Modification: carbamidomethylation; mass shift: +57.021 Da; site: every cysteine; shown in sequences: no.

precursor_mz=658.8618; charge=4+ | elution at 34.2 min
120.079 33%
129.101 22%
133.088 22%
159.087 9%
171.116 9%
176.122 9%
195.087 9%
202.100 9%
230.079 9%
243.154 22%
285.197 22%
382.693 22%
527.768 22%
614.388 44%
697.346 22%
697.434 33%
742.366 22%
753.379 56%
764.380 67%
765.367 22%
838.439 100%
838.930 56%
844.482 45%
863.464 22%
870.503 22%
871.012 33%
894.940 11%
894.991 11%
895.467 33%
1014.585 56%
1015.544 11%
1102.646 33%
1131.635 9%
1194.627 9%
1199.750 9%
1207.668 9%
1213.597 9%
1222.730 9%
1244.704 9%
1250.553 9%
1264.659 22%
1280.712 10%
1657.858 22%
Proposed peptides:
1. KVTTIATELGLLEKELEPYGHYK | 90%
Error: +0.8 ppm | Explained intensity: 53% | Residues whose order the peaks leave open: K1-A6, T7-E8, L12-L16, P18-K23
Peak assignments: y6 = 764.380, y6(2+) = 382.693, y12(2+) = 753.379, y14(2+) = 838.439, y15(2+) = 894.991, b6 = 614.388, b8 = 844.482, b10 = 1014.585, b16(2+) = 870.503, y1-H2O = 129.101, y14-H2O = 1657.858, y21-NH3(2+) = 1194.627, b7-H2O = 697.434, b12-H2O = 1222.730, int. GH = 195.087, b16(2+) isotope = 871.012

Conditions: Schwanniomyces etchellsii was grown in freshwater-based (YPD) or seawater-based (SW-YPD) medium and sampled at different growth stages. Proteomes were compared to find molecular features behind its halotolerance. Protease: trypsin. For these measurements the instrument was TripleTOF 6600+.